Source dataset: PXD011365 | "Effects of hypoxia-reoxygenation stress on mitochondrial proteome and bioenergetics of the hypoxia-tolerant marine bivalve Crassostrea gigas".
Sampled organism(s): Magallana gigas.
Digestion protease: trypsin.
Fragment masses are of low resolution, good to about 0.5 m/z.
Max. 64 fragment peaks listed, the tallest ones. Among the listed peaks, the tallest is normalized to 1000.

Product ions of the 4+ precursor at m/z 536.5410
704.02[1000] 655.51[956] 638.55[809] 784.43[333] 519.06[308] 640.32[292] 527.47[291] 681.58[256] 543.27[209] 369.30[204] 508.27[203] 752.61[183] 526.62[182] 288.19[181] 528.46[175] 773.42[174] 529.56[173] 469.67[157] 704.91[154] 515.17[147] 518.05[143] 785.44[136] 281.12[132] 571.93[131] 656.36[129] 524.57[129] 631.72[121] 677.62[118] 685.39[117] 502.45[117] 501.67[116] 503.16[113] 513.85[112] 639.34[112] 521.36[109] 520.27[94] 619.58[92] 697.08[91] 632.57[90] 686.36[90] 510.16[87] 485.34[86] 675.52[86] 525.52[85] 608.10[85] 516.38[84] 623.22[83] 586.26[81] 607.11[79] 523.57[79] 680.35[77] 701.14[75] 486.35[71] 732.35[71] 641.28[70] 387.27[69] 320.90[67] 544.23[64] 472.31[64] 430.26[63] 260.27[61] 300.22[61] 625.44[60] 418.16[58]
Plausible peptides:
* LPFANPPPPADHYLKPVNR (prob. 99%)
Modified residues: none
Molecular formula: C101H151N27O25
Calculated monoisotopic mass: 2142.1374 Da
Mass error: -1.2 ppm
Measured neutral mass: 2142.135 Da
Assigned peaks:
485.34 → y(4)
607.11 → y(10) 2+
655.51 → y(11) 2+
704.02 → y(12) 2+
752.61 → y(13) 2+
543.27 → b(5)
640.32 → b(6)
544.23 → b(5) 13C
641.28 → b(6) 13C